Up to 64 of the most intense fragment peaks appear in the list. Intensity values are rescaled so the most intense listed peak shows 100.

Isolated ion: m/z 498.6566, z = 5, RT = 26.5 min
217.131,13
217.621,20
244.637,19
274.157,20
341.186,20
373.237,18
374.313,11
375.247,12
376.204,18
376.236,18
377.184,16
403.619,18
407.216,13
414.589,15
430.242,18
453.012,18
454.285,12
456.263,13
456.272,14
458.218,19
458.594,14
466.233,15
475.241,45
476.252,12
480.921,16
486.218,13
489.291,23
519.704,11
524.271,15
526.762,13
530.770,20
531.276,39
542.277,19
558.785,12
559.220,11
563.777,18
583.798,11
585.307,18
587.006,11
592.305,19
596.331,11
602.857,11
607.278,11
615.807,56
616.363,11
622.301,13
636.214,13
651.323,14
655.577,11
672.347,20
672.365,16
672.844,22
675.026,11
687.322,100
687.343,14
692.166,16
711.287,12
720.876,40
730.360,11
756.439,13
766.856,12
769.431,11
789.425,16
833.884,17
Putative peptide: EKQAQYLGMPINGPFKPDHYR
Confidence: 90%
Modified residues: none | Precursor mass error: +5.8 ppm | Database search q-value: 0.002 | Observed mass: 2488.247 Da | Residues the ladder does not order: E1-Q5, Y6-M9, G13-K16, P17-D18, H19-R21
Assigned peaks: 341.19 (int KPD) | 458.22 (y3-NH3) | 475.24 (y3) | 476.25 (int AQYL) | 480.92 (y12³⁺) | 558.79 (y9²⁺) | 585.31 (b5) | 615.81 (y10²⁺) | 672.35 (y11²⁺) | 672.84 (y11²⁺ M+1) | 687.32 (y5) | 687.34 (b12²⁺) | 720.88 (y12²⁺) | 730.36 (b6-H2O)

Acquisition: Biological source: Mus musculus. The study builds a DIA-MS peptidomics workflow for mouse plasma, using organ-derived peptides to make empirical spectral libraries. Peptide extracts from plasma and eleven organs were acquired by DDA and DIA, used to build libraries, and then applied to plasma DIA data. Sample conditions: material: pancreas; extract: endogenous peptide extract. The experiment did not involve protease digestion of the sample. The measurements were made on timsTOF HT.